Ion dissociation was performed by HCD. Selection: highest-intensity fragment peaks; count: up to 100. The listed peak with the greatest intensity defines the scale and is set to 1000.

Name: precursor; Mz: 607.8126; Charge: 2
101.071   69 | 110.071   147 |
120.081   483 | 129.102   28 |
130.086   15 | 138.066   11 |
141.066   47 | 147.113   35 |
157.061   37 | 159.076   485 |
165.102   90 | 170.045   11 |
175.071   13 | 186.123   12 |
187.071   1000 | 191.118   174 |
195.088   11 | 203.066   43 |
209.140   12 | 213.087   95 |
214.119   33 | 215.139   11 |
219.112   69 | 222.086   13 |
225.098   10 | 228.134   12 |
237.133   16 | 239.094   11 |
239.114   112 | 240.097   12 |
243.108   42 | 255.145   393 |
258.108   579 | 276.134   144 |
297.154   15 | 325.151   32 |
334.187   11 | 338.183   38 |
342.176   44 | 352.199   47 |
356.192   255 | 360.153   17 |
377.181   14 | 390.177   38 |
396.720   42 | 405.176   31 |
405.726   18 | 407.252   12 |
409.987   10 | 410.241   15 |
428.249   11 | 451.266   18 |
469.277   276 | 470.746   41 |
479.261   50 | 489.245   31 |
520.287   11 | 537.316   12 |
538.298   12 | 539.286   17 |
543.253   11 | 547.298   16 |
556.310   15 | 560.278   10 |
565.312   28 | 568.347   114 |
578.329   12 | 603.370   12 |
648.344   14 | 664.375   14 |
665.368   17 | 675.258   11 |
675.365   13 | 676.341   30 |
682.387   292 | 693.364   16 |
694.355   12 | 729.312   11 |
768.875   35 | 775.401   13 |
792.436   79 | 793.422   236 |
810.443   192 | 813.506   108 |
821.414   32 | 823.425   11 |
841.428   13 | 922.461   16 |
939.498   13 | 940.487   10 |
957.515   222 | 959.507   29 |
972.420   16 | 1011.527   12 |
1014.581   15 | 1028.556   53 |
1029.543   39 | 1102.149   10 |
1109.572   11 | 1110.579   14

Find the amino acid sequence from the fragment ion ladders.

Neutral mass 1213.611 Da (precursor m/z 607.8126, 2+).

y ladder, read from the C-terminal end, beginning with water plus a proton (19.018):
y2 255.145: +236.127 = a gap (could be H + V, in either order)
y3 356.192: +101.047 = T
y4 469.277: +113.085 = L/I
y5 568.347: +99.070 = V
y6 682.387: +114.040 = N
y7 810.443: +128.056 = Q
y8 957.515: +147.072 = F
y9 1028.556: +71.041 = A
Last y ion to MH+: 186.06 = a gap (could be W, or A + D, or E + G, in either order)

b series, read from the N-terminus, starting from a proton (1.007):
b(n) 187.071: +186.064 = a gap (could be W, or A + D, or E + G, in either order)
b(n) 258.108: +71.037 = A
b(n) 405.176: +147.068 = F

So far the sequence reads [gap 186.064]AFQNVLT[gap 236.127], with masses in place of the unread parts. L = Leu or Ile.

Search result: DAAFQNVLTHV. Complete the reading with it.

DA accounts for the 186.064 gap (calc. 186.064).
HV accounts for the 236.127 gap (calc. 236.127).
Its calculated mass is 1213.609 Da, and the precursor gives 1213.611.

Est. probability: 99%
Fragment ions: 255.145 [y2]; 356.192 [y3]; 469.277 [y4]; 568.347 [y5]; 682.387 [y6]; 810.443 [y7]; 405.726 [y7^2+]; 957.515 [y8]; 479.261 [y8^2+]; 1028.556 [y9]; 187.071 [b2]; 258.108 [b3]; 405.176 [b4]; 237.133 [y2-H2O]; 338.183 [y3-H2O]; 451.266 [y4-H2O]; 664.375 [y6-H2O]; 792.436 [y7-H2O]; 793.422 [y7-NH3]; 396.720 [y7-H2O^2+]; 939.498 [y8-H2O]; 940.487 [y8-NH3]; 470.746 [y8-NH3^2+]; 1011.527 [y9-NH3]; 240.097 [b3-H2O]; 159.076 [a2]; 377.181 [a4]; 186.123 [internal NV-CO]; 191.118 [internal AF-CO]; 214.119 [internal NV]; 215.139 [internal LT]; 219.112 [internal AF]; 239.114 [internal TH]; 243.108 [internal QN]; 276.134 [internal FQ]; 334.187 [internal LTH-H2O]; 342.176 [internal QNV]; 352.199 [internal LTH]; 390.177 [internal FQN]; 428.249 [internal NVLT]; 489.245 [internal FQNV]; 101.071 [imm Q]; 110.071 [imm H]; 120.081 [imm F]